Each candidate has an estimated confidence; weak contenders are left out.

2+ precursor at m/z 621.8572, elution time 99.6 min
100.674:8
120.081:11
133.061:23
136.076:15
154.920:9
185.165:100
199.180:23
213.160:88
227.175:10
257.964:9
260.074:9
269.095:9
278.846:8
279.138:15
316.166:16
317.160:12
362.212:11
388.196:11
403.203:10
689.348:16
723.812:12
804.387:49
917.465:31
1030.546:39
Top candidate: IVIIDSNGNVAK (fairly high)
Modified residues: none; Elemental formula: C54H95N15O18; Calculated monoisotopic mass: 1241.6980 Da; Bonds covered: 4 of 11; Organism: Physcomitrium patens; Precursor neutral mass: 1241.700 Da
Ions assigned: 185.165 -> a2, 213.160 -> b2, 804.387 -> y8, 1030.546 -> y10, 917.465 -> y9, 199.180 -> internal-II-CO, 689.348 -> y7, 227.175 -> internal-II

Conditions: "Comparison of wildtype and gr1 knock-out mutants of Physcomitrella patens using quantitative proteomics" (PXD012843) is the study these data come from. Species sampled: Physcomitrium patens. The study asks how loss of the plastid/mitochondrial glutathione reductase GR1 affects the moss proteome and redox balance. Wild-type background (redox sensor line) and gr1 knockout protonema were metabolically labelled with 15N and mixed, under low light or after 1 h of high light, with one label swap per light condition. Digestion enzyme: trypsin. The mass spectrometer used was Q Exactive, with HCD as the fragmentation method.